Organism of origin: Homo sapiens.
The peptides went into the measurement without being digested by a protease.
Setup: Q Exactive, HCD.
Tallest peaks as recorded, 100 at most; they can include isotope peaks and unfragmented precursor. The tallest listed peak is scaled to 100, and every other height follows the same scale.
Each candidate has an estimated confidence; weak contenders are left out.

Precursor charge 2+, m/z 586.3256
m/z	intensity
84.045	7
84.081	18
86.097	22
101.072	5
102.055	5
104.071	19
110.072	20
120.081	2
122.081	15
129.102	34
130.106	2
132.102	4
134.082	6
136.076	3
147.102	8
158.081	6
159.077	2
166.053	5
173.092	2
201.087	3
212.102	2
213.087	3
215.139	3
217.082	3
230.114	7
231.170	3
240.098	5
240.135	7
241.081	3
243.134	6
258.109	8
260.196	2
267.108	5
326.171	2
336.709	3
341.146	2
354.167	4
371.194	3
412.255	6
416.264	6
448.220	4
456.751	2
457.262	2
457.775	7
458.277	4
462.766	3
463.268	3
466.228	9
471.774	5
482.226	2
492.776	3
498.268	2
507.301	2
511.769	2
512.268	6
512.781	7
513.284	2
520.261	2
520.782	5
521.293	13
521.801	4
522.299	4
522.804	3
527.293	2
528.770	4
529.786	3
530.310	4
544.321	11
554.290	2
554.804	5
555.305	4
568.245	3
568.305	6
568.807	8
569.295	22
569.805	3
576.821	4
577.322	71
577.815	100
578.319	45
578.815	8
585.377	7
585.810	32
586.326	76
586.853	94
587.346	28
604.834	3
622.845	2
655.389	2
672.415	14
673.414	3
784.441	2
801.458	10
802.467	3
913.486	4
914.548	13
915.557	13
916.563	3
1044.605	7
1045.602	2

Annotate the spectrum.
84.045 [imm(E-18)]; 84.081 [imm(K-17)]; 86.097 [imm(L/I)]; 101.072 [a1]; 102.055 [imm(E)]; 132.102 [y1]; 230.114 [a2]; 240.098 [b2-18]; 241.081 [b2-17]; 243.134 [y2-17]; 258.109 [b2]; 336.709 [y5(2+)]; 354.167 [b3-17]; 371.194 [b3]; 416.264 [y3]; 456.751 [b7(2+)]; 457.775 [y7(2+)]; 458.277 [y7(2+) M+1]; 482.226 [b4-18]; 511.769 [b8-18(2+)]; 512.268 [b8-17(2+)]; 520.782 [b8(2+)]; 527.293 [y4-17]; 544.321 [y4]; 577.322 [precursor-18(2+)]; 577.815 [precursor-17(2+)]; 578.319 [precursor-17(2+) M+1]; 586.326 [precursor(2+)]; 655.389 [y5-17]; 672.415 [y5]; 673.414 [y5 M+1]; 784.441 [y6-17]; 801.458 [y6]; 802.467 [y6 M+1]; 914.548 [y7]; 915.557 [y7 M+1]; 916.563 [y7 M+2]

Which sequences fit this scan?
QELEKQRQL
Estimated probability: 0.99

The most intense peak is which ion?
The m/z 577.815 peak is precursor-17(2+), meaning the whole peptide after loss of ammonia.

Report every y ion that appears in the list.
y1, y3, y4, y5, y6 and y7.